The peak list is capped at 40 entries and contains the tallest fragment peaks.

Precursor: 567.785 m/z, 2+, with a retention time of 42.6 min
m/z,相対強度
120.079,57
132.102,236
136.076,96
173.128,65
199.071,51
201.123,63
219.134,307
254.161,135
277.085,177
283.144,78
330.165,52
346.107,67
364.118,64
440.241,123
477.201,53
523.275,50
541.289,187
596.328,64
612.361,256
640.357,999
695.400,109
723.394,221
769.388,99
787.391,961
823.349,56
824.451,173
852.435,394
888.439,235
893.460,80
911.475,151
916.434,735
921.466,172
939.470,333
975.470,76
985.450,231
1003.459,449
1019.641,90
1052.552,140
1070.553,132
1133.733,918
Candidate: RPWTVM(+15.99)ESL
Match confidence: 99%
PTMs: oxidation on M6; Elemental formula: C50H79N13O15S; Theoretical neutral mass: 1133.5539 Da; Matched intensity: 73%; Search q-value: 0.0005; Protein match: Cytoplasmic dynein 1 light intermediate chain 2 (DYNC1LI2, O43237); Protein positions: 141-149; Organism: Homo sapiens; Precursor neutral mass: 1133.555 Da; Residues whose order the peaks leave open: R1-P2
Fragment annotation: 132.10 = y1; 201.12 = y2-H2O; 219.13 = y2; 254.16 = b2; 277.09 = internal M(+15.99)E; 330.17 = y3-H2O; 346.11 = internal M(+15.99)ES-H2O; 364.12 = internal M(+15.99)ES; 440.24 = b3; 477.20 = y4-H2O; 523.28 = b4-H2O; 541.29 = b4; 612.36 = a5; 640.36 = b5; 723.39 = b6-CH4SO; 769.39 = b6-H2O; 787.39 = b6; 852.44 = b7-CH4SO; 888.44 = a7; 916.43 = b7; 939.47 = b8-CH4SO; 975.47 = a8; 985.45 = b8-H2O; 1003.46 = b8

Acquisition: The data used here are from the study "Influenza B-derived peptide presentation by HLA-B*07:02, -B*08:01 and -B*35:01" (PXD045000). The biological source of the sample is Homo sapiens. The sample: strain: C1R.B*07:02; material: B-lymphoblastoid cells; genotype: transfected with HLA-B*07:02; treatment: uninfected; extract: HLA class I peptides immunopurified with W6/32 antibody; fraction: pool 7. Data were acquired on peptides that had not been treated with a protease. Run on Q Exactive.